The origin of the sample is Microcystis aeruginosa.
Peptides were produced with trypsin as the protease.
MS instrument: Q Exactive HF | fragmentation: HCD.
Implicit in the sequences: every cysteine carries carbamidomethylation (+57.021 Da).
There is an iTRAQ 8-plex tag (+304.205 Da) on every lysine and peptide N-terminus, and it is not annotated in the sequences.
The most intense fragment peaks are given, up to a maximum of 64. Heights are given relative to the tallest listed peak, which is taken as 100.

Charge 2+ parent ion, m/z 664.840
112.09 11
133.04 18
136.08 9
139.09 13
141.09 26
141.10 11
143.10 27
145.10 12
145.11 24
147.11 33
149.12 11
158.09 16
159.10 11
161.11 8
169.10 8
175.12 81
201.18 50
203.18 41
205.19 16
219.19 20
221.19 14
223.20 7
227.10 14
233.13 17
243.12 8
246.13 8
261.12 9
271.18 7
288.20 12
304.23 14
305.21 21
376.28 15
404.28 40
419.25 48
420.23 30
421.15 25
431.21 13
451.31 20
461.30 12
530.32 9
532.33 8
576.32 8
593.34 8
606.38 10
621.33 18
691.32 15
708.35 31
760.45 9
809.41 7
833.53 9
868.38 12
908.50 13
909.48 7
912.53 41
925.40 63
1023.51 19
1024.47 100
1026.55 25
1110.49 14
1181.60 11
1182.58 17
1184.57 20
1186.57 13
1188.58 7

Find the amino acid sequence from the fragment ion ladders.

Neutral precursor mass: 1327.665 Da, from m/z 664.840 at charge 2+.

y ions read from the C-terminal end; the starting point is water plus a proton (19.018):
y1 175.12: +156.10 = R
y2 288.20: +113.08 = L/I
y? 708.35: +420.15 = an unread stretch
y? 868.38: +160.03 = C(+57.02)
y? 925.40: +57.02 = G
Subtracting the last y ion from MH+: 403.27 = V with the terminal +304.21

Stepping through the b ions from the N-terminus, beginning from a proton (1.007):
b1 404.28: +403.27 = V with the terminal +304.21
b2 461.30: +57.02 = G
b3 621.33: +160.03 = C(+57.02)

Reading, N- to C-terminus: VGC[gap 420.15]LR (unresolved stretches are given as masses). Read L as L or I.

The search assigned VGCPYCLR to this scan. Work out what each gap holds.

PYC(cam) accounts for the 420.15 gap (calc. 420.147).
Its calculated mass is 1327.668 Da, and the precursor gives 1327.665.

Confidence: high, 99%
Labelled peaks:
- 175.12: y1
- 925.40: y7
- 404.28: b1
- 708.35: y5
- 421.15: CPY internal
- 133.04: imm C(cam)
- 621.33: b3
- 158.09: y1-NH3
- 691.32: y5-NH3
- 376.28: a1
- 431.21: y3-NH3
- 868.38: y6
- 288.20: y2
- 461.30: b2
- 112.09: imm R-NH3
- 136.08: imm Y
- 593.34: a3
- 271.18: y2-NH3